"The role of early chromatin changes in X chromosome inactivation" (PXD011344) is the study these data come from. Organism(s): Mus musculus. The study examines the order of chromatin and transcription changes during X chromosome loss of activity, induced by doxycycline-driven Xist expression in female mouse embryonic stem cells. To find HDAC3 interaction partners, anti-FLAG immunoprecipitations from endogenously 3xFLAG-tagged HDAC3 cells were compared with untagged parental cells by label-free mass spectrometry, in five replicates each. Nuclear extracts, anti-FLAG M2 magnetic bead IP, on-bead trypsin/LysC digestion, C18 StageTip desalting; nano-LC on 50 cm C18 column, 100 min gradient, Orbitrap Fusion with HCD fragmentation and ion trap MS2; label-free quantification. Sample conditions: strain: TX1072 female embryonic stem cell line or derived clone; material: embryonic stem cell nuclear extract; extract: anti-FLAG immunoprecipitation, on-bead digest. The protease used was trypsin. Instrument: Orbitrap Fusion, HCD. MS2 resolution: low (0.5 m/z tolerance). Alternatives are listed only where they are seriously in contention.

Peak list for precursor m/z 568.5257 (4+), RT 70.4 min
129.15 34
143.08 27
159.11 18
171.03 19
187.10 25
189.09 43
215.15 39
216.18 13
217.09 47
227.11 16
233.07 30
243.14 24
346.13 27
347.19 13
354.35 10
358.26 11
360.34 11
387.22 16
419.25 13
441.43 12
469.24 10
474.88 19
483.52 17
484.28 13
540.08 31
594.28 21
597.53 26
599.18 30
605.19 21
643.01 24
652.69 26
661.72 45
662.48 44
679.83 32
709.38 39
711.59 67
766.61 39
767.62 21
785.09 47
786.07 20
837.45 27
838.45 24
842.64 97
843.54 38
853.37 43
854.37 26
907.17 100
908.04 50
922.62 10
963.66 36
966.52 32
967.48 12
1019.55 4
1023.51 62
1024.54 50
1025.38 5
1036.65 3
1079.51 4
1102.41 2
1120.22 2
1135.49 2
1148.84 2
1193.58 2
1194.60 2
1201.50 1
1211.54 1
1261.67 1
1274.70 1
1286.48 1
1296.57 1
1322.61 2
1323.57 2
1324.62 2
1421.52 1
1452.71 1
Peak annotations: 594.28 (y6); 709.38 (y7); 837.45 (y8); 419.25 (y8++); 483.52 (y9++); 540.08 (y10++); 360.34 (y10+++); 1322.61 (y12); 661.72 (y12++); 711.59 (y13++); 474.88 (y13+++); 785.09 (y14++); 842.64 (y15++); 907.17 (y16++); 605.19 (y16+++); 963.66 (y17++); 643.01 (y17+++); 1079.51 (y19++); 217.09 (b2); 346.13 (b3); 189.09 (a2); 597.53 (y11++ or b10++)
Call: LCELEDFVEDLKKDSSSTGR, probability 99%
Mods: none
Monoisotopic mass: 2270.0736 Da
Precursor mass error: +0.0 ppm
Matched intensity: 45%
Backbone bonds with an ion: 13 of 19
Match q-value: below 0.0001
Observed mass: 2270.074 Da
Residues whose order the peaks leave open: E9-D10, S15-R20